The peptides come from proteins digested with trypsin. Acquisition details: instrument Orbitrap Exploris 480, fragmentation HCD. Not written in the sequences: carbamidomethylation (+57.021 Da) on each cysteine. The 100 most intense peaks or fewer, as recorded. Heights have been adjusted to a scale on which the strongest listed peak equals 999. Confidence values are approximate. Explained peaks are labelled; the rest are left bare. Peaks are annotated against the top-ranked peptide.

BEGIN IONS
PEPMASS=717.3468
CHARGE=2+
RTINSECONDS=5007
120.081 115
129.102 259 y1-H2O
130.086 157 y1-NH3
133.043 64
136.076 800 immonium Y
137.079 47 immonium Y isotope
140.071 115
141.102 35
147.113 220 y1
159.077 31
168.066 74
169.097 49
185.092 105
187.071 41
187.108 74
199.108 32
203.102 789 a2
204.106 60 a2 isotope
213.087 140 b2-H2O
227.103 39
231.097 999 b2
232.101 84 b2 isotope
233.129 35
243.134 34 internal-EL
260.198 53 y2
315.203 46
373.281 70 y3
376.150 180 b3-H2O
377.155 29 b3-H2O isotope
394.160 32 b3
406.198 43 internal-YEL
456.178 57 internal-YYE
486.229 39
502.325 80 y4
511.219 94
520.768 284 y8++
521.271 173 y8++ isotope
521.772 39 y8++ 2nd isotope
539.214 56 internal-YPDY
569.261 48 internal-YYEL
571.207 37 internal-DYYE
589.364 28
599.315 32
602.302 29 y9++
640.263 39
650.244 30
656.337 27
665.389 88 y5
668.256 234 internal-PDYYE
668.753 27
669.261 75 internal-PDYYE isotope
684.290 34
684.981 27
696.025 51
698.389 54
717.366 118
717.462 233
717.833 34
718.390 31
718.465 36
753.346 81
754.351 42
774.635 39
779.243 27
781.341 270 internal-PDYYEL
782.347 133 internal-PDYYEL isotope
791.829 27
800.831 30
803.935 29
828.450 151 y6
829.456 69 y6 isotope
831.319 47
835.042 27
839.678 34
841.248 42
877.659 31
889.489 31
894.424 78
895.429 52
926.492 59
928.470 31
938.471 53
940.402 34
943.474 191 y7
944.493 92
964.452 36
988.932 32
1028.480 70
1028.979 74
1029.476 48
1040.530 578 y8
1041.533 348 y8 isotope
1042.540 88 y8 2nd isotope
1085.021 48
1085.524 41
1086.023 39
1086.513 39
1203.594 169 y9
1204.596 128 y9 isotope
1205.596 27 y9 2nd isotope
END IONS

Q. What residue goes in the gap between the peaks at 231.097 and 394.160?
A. A gap of 163.063 fits tyrosine (Y), residue mass 163.063.

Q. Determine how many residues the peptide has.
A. 11 residues long.

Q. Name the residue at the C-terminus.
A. Lysine, i.e. K.

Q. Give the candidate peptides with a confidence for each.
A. TEYPDYYELIK [0.99]

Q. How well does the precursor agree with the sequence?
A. The expected m/z is 717.3454, making the error +2.0 ppm.

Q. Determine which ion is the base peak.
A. m/z 231.097 is identified as b2, representing the first 2 residues (TE), charge 1+.

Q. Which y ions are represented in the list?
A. y1, y2, y3, y4, y5, y6, y7, y8 and y9.